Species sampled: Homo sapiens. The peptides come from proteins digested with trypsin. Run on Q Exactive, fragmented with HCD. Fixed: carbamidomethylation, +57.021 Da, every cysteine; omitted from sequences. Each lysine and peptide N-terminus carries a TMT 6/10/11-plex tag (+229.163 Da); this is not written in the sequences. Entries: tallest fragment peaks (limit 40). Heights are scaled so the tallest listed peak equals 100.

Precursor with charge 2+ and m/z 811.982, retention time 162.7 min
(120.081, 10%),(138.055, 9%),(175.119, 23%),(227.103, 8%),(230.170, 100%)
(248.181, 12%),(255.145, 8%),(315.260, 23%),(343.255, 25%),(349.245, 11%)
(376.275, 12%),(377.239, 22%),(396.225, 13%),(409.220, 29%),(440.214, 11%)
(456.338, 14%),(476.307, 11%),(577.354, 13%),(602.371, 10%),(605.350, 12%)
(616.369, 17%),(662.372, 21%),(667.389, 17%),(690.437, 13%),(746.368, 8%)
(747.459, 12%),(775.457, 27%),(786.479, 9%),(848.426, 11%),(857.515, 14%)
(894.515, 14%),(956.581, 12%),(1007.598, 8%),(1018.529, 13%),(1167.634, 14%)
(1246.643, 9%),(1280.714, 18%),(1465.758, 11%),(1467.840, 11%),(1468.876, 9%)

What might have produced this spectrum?
#1 ILCIGAVPGLQPR	high

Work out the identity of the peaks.
tag ion: 230.170
b1+: 343.255
a1+: 315.260
y1+: 175.119
y12+: 1280.714
y6+: 667.389
b3+: 616.369
y9+: 894.515
y11+: 1167.634
b6+: 857.515
b2+: 456.338
int PGLQ: 396.225
b7+: 956.581
b5+: 786.479
y10+: 1007.598
y2-NH3+: 255.145

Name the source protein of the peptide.
Rho guanine nucleotide exchange factor 17 (ARHGEF17, Q96PE2), residues 1550 to 1562.

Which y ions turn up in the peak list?
y1, y6, y9, y10, y11 and y12.

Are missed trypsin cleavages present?
Missed cleavages: none.